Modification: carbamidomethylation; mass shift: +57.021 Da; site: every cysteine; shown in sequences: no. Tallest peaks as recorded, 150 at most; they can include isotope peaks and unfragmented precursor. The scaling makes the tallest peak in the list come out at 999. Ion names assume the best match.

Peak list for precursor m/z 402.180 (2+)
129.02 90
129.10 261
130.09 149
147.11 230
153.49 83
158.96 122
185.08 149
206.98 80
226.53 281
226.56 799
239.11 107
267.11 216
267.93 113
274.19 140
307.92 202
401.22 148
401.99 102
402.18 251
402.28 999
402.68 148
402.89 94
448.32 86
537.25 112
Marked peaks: [(129.10, "y_1-H2O"), (130.09, "y_1-NH3"), (147.11, "y_1"), (239.11, "a_2"), (267.11, "b_2"), (402.18, "parent^2"), (402.68, "parent^2 M+1"), (537.25, "y_5")]
Candidate sequences:
  HESSSEK (prob. 80%)

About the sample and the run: Enzymatic digestion was performed using trypsin. Recorded on Orbitrap Exploris 480.